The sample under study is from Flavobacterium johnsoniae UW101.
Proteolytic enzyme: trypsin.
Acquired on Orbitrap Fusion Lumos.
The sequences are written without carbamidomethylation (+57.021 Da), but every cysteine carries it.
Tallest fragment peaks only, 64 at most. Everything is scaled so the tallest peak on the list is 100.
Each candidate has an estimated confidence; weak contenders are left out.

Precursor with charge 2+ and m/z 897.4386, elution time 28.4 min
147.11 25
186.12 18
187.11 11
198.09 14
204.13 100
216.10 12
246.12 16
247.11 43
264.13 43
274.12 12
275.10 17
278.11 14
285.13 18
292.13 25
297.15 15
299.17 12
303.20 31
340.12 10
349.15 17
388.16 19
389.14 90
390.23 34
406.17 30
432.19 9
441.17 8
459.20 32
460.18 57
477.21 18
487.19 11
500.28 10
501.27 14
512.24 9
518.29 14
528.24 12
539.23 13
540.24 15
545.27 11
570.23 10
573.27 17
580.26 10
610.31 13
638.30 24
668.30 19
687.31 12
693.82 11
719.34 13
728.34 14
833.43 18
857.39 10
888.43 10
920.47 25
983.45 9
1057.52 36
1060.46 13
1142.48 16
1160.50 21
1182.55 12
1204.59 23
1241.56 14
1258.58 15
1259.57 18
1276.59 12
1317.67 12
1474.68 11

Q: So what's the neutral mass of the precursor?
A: Result 1792.863 Da; calc: (m/z − 1.00728) × 2.

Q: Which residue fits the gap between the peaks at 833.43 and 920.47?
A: Here the gap is 87.04, a match for serine (S) with its residue mass of 87.03.

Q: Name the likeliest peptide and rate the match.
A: QYNALFHSDTVQSVGK
How sure: confident, 99%
Competing matches: none

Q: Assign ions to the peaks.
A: 147.11: y1+, 204.13: y2+, 303.20: y3+, 390.23: y4+, 518.29: y5+, 833.43: y8+, 920.47: y9+, 1057.52: y10+, 1204.59: y11+, 1317.67: y12+, 292.13: b2+, 406.17: b3+, 477.21: b4+, 1276.59: b11+, 186.12: y2-H2O+, 187.11: y2-NH3+, 500.28: y5-H2O+, 501.27: y5-NH3+, 274.12: b2-H2O+, 275.10: b2-NH3+, 388.16: b3-H2O+, 389.14: b3-NH3+, 459.20: b4-H2O+, 460.18: b4-NH3+, 573.27: b5-NH3+, 719.34: b6-H2O+, 857.39: b7-NH3+, 1160.50: b10-NH3+, 580.26: b10-H2O++, 1258.58: b11-H2O+, 1259.57: b11-NH3+, 693.82: b12-H2O++, 264.13: a2+, 888.43: precursor-H2O++, 198.09: QS-H2O internal, 216.10: QS internal, 278.11: YN internal, 285.13: FH internal, 299.17: NAL internal, 340.12: HSD internal, 349.15: YNA internal, 441.17: HSDT internal, 487.19: FHSD internal

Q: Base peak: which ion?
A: The signal at m/z 204.13 is annotated y2+: the last 2 residues (GK), charge 1+.